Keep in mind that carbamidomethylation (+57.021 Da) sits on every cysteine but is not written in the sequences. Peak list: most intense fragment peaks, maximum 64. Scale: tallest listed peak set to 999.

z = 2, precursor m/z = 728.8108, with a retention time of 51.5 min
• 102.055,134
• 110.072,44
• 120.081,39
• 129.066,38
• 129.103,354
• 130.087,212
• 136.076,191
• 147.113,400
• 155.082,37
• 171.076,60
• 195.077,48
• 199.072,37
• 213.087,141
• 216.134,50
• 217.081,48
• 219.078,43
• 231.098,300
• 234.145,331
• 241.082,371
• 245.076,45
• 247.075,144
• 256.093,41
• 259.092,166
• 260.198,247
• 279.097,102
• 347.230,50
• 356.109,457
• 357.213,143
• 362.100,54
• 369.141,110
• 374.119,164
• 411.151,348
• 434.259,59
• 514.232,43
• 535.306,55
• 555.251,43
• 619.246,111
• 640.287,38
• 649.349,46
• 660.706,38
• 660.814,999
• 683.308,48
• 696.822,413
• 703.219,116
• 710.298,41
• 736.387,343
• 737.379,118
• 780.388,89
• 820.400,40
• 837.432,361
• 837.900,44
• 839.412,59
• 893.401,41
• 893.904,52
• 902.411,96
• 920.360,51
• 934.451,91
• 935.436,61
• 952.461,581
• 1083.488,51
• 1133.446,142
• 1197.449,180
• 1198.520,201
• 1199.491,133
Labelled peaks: y1 (147.113), y2 (234.145), y3 (347.230), y4 (434.259), y5 (535.306), y6 (649.349), y7 (736.387), y8 (837.432), y9 (952.461), y10 (1083.488), y11 (1198.520), b2 (259.092), b3 (374.119), y1-H2O (129.103), y1-NH3 (130.087), y2-H2O (216.134), y8-NH3 (820.400), y9-H2O (934.451), y9-NH3 (935.436), b2-H2O (241.082), b3-H2O (356.109), b6-H2O (703.219), a1 (102.055), a2 (231.098), DT-H2O internal (199.072), DT internal (217.081), N(+0.98)M-CO internal (219.078), EN(+0.98) internal (245.076), N(+0.98)M internal (247.075), N(+0.98)MD internal (362.100)
Leading candidate: EEN(+0.98)MDTSNTSISK
Assignment confidence: near certain, 99%
Not ruled out: none found
Formula: C56H93N15O28S
Theoretical neutral mass: 1455.6035 Da
Error: +2.4 ppm
Backbone bonds with an ion: 11 of 12
Source protein: La-related protein 7 (LARP7, Q4G0J3)

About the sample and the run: Organism(s): Homo sapiens. The digestion used trypsin. Ions fragmented via HCD.